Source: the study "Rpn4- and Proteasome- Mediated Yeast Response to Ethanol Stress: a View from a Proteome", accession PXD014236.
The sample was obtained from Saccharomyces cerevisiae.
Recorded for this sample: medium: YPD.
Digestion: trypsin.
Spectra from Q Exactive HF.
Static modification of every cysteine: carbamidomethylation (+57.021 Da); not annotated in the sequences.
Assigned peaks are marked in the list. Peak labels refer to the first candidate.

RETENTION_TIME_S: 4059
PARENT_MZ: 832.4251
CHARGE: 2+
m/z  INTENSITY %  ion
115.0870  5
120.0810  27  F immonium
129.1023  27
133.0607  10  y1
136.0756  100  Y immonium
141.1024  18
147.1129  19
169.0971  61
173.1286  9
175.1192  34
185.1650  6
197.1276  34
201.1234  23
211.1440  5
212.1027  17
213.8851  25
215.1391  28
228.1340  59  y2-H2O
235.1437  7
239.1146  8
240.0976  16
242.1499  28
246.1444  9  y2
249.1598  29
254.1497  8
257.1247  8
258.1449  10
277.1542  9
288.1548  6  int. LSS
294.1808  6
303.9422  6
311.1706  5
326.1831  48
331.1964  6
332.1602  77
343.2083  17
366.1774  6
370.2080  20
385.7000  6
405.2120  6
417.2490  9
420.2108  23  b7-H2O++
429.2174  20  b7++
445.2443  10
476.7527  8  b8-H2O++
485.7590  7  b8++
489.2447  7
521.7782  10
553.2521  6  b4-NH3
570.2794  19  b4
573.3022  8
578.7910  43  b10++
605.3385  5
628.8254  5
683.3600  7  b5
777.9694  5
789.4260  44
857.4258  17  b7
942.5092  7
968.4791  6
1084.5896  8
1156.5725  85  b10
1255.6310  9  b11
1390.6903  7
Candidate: FRHELSSLADVYIN (confident)
Formula: C75H114N20O23 | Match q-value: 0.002 | Source protein: Phosphoglycerate kinase (PGK1, P00560) | Observed mass: 1662.836 Da | Specificity: one end was not made by the enzyme | Residues the ladder does not order: F1-E4, A9-D10